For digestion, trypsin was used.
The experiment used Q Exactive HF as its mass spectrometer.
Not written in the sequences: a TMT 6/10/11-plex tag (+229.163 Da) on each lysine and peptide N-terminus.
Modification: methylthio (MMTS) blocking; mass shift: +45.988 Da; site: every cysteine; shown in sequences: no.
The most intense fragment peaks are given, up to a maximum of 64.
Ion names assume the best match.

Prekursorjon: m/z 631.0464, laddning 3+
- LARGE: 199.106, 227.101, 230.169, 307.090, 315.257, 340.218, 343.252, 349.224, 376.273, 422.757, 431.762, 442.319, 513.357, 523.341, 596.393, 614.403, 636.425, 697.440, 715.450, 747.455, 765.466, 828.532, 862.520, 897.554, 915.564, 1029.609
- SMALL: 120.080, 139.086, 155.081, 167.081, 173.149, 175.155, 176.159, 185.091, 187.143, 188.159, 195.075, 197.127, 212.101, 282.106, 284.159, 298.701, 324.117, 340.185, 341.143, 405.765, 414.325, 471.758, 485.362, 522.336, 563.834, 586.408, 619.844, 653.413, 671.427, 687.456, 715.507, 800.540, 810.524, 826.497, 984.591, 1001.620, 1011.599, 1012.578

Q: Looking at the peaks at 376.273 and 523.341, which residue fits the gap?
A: The step is 147.068; phenylalanine (F) has residue mass 147.068 and matches it.

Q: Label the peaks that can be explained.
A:
y1	376.27
y2	523.34
y3	636.43
y4	765.47
y5	862.52
y5²⁺	431.76
b1	343.25
b2	442.32
b3	513.36
b4	614.40
b5	715.45
b6	828.53
b7	915.56
b8	1029.61
y4-H2O	747.46
y5-H2O²⁺	422.76
b4-H2O	596.39
b5-H2O	697.44
b6-H2O	810.52
b7-H2O	897.55
b8-H2O	1011.60
b8-NH3	1012.58
a1	315.26
a2	414.33
a3	485.36
a4	586.41
a5	687.46
a6	800.54
a8	1001.62
internal PE-CO	199.11
internal NP	212.10
internal PE	227.10
internal PEL	340.19
internal NPE	341.14
imm. F	120.08
tag ion	230.17

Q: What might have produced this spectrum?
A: IVATTLSNPELFK (0.99)